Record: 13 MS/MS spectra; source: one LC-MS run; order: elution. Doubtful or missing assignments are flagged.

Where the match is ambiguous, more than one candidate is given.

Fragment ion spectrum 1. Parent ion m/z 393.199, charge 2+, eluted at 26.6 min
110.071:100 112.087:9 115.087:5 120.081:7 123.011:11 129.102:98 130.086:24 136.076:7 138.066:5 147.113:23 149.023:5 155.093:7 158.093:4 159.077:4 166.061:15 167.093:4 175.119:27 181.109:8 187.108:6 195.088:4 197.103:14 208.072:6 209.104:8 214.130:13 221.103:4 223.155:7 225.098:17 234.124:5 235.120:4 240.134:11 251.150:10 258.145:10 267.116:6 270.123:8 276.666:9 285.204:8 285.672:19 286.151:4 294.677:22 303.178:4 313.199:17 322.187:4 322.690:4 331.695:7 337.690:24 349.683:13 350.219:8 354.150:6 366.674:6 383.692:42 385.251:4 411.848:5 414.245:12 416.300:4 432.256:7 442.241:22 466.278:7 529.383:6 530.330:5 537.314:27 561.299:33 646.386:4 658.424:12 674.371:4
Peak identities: no ion series assigned
Top hit: unassigned

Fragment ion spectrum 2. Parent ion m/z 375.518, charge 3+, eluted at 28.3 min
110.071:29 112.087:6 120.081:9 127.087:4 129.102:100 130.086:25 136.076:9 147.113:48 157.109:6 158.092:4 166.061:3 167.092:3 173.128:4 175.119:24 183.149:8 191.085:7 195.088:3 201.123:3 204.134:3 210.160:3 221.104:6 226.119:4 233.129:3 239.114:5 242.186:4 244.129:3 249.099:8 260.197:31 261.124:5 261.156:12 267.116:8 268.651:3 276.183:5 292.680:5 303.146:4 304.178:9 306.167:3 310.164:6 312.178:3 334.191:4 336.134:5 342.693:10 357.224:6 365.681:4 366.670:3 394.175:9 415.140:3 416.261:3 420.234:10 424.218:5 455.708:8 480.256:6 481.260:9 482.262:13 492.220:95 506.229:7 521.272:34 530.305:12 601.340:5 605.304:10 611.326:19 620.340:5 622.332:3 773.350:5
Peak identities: no ion series assigned
Top hit: unknown

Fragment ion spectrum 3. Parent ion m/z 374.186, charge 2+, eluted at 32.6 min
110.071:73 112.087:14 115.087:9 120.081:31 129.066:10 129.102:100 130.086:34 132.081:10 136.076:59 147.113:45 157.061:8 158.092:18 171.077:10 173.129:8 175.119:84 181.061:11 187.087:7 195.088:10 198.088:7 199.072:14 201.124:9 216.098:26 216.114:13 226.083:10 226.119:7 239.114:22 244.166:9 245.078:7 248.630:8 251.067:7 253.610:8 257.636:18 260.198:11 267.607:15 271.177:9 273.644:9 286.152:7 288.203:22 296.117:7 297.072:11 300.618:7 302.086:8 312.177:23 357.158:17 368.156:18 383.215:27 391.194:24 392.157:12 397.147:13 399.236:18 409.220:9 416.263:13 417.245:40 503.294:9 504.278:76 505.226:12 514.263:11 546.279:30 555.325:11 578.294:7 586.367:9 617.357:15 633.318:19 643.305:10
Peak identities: no ion series assigned
Top hit: no reliable match

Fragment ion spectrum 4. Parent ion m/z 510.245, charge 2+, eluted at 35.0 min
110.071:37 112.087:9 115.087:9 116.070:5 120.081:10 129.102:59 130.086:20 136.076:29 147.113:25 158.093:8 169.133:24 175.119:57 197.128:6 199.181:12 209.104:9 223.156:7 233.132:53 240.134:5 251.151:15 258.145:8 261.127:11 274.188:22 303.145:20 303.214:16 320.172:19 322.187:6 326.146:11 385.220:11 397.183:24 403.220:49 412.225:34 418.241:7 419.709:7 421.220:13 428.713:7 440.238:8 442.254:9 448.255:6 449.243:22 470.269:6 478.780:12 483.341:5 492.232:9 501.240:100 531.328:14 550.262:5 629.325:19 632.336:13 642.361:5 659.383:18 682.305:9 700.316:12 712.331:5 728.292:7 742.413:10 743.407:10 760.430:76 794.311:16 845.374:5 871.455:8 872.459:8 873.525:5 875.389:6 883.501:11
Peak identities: no ion series assigned
Top hit: no reliable match

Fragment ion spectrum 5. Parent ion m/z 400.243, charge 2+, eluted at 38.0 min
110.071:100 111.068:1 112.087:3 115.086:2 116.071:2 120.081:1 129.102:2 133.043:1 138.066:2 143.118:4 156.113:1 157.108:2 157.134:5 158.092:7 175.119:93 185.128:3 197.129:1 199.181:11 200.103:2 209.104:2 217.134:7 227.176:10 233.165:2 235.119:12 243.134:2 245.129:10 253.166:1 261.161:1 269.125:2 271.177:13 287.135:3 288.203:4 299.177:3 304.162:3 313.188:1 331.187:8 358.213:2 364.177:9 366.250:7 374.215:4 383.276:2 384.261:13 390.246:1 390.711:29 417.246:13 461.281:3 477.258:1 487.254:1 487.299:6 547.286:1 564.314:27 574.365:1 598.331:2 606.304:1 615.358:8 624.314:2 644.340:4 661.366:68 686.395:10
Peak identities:
ion	m/z
y1	175.119
y3	374.215
y4	487.299
y5	615.358
y6	686.395
b2	185.128
b3	313.188
y1-H2O	157.108
y1-NH3	158.092
y5-NH3	598.331
a2	157.134
imm. R-NH3	112.087
Top hit: IAQLAQR [0.75]

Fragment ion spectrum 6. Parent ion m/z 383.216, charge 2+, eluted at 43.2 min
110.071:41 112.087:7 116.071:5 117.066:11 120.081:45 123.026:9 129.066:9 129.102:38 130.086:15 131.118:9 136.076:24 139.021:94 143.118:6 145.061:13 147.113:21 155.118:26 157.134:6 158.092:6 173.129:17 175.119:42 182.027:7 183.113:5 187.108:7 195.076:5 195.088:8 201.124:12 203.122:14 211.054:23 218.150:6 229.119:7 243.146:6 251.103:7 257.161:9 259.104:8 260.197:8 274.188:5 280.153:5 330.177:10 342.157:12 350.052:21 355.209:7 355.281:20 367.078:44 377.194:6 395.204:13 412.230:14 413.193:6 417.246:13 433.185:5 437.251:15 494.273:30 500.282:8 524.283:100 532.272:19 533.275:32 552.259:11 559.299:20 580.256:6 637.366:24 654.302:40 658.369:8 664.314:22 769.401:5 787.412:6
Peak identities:
ion	m/z
y1	175.119
y2	274.188
y3	437.251
y4	524.283
y5	637.366
b2	129.066
y1-NH3	158.092
y2-NH3	257.161
imm. R-NH3	112.087
imm. Y	136.076
Top hit: GAISYVR [0.85]

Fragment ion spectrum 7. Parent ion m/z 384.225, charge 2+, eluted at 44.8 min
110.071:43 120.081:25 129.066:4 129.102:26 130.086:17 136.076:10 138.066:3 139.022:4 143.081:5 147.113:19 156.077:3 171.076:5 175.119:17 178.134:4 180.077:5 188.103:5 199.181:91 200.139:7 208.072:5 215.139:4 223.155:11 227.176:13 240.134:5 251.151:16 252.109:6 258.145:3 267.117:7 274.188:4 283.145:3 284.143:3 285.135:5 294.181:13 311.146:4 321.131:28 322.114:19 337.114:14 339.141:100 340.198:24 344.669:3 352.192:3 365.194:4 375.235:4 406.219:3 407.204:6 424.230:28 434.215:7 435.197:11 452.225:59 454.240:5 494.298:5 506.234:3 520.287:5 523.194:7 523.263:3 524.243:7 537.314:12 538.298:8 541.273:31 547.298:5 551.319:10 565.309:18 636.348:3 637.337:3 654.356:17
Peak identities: no ion series assigned
Top hit: no confident match

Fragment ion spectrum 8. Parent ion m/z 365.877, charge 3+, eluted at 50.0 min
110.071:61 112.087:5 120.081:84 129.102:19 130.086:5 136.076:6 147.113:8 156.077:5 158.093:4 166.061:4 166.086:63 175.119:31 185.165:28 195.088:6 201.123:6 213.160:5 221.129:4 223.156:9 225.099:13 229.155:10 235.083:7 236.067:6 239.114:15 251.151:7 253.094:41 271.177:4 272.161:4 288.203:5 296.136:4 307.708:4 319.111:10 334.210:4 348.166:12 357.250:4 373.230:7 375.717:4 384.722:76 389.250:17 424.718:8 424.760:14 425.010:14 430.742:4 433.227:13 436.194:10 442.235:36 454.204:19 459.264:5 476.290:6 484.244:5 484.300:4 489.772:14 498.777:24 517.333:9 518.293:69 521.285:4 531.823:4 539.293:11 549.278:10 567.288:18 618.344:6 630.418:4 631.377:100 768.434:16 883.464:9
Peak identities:
ion	m/z
y1	175.119
y2	288.203
y6	768.434
y6 2+	384.722
y7	883.464
y7 2+	442.235
y8 2+	498.777
b2	213.160
y1-NH3	158.093
y2-NH3	271.177
y6-H2O 2+	375.717
y7-H2O 2+	433.227
y8-H2O 2+	489.772
a2	185.165
imm. H	110.071
imm. R-NH3	112.087
Top hit: VIDEITHIR [0.70]

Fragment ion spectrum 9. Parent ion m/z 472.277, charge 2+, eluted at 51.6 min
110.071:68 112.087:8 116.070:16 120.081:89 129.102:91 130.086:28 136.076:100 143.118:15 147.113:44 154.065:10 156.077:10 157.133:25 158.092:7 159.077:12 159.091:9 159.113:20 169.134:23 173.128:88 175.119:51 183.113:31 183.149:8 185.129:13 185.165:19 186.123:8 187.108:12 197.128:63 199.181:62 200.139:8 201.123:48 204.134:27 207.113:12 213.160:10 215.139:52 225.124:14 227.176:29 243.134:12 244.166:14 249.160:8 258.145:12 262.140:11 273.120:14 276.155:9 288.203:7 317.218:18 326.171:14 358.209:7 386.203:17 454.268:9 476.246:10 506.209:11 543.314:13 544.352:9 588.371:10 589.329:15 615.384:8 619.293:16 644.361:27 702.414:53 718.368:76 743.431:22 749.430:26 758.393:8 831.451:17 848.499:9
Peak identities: no ion series assigned
Top hit: no peptide assigned

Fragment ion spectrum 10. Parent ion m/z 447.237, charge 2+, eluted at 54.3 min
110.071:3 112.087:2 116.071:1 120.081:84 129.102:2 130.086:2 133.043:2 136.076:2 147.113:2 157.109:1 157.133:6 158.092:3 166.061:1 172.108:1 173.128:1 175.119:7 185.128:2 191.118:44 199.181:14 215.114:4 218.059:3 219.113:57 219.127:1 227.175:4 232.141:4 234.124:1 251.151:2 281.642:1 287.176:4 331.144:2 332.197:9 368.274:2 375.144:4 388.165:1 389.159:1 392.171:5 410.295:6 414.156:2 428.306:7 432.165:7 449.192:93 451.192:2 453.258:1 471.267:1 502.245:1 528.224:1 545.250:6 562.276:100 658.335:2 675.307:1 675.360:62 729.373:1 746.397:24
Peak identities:
ion	m/z
y1	175.119
y2	232.141
y3	392.171
y4	449.192
y5	562.276
y5 2+	281.642
y6	675.360
y7	746.397
b2	219.113
b3	332.197
y1-H2O	157.109
y1-NH3	158.092
y2-NH3	215.114
y3-NH3	375.144
y4-NH3	432.165
y5-NH3	545.250
y6-NH3	658.335
y7-NH3	729.373
a2	191.118
internal-AI-CO	157.133
internal-AI	185.128
internal-II-CO	199.181
internal-GC[Carbamidomethyl]	218.059
internal-II	227.175
internal-IGC[Carbamidomethyl]	331.144
internal-IGC[Carbamidomethyl]G	388.165
imm. R-NH3	112.087
imm. F	120.081
imm. C(cam)	133.043
Top hit: FAIIGC[Carbamidomethyl]GR [0.99]

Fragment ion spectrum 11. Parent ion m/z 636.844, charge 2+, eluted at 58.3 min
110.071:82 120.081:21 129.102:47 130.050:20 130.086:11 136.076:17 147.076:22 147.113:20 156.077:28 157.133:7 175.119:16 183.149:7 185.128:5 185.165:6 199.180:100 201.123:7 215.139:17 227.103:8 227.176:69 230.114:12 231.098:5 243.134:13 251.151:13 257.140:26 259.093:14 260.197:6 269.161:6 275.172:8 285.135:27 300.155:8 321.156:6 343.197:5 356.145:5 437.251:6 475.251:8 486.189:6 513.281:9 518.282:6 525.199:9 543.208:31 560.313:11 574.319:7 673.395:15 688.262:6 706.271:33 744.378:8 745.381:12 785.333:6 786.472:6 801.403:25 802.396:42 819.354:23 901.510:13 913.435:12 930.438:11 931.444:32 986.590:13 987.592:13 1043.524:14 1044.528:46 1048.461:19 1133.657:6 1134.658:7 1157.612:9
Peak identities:
ion	m/z
y1	175.119
y6	560.313
y7	673.395
y9	901.510
b2	259.093
a2	231.098
Top hit: EEIVEIAVSGAR [0.70]
Likely also present: ILLEGPEEELK, 2+, precursor 635.35. Ions: y1 147.113, b2 227.176, y2 260.197, y4 518.282, y6 744.378, y7 801.403, y8 930.438, y9 1043.524

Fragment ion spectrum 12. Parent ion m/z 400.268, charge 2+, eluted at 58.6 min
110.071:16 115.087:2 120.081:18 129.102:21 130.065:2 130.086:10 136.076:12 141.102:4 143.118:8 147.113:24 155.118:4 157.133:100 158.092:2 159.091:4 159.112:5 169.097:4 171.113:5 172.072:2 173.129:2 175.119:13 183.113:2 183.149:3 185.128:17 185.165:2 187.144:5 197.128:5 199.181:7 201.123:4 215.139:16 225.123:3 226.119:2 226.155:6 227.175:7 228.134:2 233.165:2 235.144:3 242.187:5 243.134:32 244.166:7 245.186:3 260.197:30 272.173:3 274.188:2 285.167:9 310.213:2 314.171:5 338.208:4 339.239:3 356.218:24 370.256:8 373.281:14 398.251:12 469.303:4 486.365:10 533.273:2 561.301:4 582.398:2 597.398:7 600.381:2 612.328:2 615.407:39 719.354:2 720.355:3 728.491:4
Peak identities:
ion	m/z
y1	147.113
y2	260.197
y3	373.281
y4	486.365
y5	615.407
y6	728.491
b2	185.128
b3	314.171
y1-H2O	129.102
y1-NH3	130.086
y2-H2O	242.187
y5-H2O	597.398
a2	157.133
internal-II-CO	199.181
internal-IE-CO	215.139
internal-IE-H2O	225.123
internal-II	227.175
internal-IE	243.134
internal-IEI-H2O	338.208
internal-IEI	356.218
internal-IEII	469.303
Top hit: AIEIILK [0.95]

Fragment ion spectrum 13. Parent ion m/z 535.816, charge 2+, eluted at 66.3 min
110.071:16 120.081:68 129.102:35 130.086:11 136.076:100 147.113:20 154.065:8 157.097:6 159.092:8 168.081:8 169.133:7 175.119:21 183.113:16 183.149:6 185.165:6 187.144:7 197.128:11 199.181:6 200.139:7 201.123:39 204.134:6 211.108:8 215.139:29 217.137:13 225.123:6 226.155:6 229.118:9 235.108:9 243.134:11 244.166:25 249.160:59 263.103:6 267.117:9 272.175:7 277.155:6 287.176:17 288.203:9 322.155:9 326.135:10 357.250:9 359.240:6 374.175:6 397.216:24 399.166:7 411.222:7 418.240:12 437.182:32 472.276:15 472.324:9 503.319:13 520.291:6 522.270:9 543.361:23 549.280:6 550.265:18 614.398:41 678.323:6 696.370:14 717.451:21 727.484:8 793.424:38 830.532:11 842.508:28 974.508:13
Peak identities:
ion	m/z
y1	175.119
y3	359.240
y4	472.324
y5	543.361
y6	614.398
y7	727.484
y8	842.508
b2	229.118
b2-H2O	211.108
b3-H2O	326.135
a2	201.123
Top hit: EVDIAAIIAR [0.98]

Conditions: Digestion: trypsin. MS2 spectra: HCD, acquired on Orbitrap Exploris 480.